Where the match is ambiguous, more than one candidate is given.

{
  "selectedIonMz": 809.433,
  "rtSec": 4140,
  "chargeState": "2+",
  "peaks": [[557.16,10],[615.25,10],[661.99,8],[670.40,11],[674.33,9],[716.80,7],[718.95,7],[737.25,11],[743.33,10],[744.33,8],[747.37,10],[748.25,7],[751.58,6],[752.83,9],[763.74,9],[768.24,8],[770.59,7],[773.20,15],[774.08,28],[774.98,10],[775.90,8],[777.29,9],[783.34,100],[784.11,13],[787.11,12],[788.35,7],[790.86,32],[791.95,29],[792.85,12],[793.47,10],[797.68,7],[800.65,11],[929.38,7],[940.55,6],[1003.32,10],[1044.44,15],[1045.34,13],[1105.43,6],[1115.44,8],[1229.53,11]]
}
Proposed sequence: FIQNADSVQEVVLR
Posterior probability: 99%
Modifications: none
Chemical formula: C71H116N20O23
Theoretical neutral mass: 1616.8522 Da
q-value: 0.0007
Assigned peaks: y5 (615.25), y6 +Q (743.33), y8 +SV (929.38), y9 +D (1044.44), y11 +NA (1229.53), b9 (1003.32), y12-H2O^2 (670.40), b5-NH3 (557.16), parent-H2O^2 (800.65)

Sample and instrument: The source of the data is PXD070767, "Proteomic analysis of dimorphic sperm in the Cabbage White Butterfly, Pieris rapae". The biological material was derived from Pieris rapae rapae. Proteolysis was carried out with trypsin. The peptide ions were fragmented by CID; the mass spectrometer was Orbitrap Fusion Lumos. The fragment scans are low resolution (about ±0.5 m/z).